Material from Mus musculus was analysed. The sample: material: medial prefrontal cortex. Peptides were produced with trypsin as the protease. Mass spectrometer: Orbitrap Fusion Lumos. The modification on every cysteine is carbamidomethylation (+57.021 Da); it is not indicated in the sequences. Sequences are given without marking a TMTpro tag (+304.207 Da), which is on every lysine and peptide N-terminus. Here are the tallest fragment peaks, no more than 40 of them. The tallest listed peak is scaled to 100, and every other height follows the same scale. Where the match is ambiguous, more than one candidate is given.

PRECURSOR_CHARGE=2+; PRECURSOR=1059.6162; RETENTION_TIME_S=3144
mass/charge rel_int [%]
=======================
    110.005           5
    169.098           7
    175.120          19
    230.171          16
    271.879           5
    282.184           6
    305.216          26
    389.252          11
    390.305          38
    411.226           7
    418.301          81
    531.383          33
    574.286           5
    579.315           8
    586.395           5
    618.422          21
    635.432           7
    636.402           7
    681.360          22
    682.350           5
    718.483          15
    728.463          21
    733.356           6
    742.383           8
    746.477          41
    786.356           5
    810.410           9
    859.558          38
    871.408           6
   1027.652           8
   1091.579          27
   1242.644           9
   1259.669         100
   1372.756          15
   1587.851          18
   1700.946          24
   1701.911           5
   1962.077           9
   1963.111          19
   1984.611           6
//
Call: IISQLPAPALEYETLR - 99%
Formula: C91[13C]7H161N21[15N]2O28 | Intensity explained: 81% | Order not fixed by the main ion series: P6-A7, P8-L10, Y12-E13, T14-L15
Annotated peaks: 175.120 -> y1; 389.252 -> y3; 681.360 -> y5; 810.410 -> y6; 1091.579 -> y9; 1259.669 -> y11; 1372.756 -> y12; 1587.851 -> y14; 418.301 -> b1; 531.383 -> b2; 618.422 -> b3; 746.477 -> b4; 859.558 -> b5; 1027.652 -> b7; 1242.644 -> y11-NH3; 728.463 -> b4-H2O; 390.305 -> a1; 718.483 -> a4; 169.098 -> internal PA; 282.184 -> internal LPA; 411.226 -> internal PALE; 574.286 -> internal PALEY; 579.315 -> internal PAPALE; 305.216 -> tag ion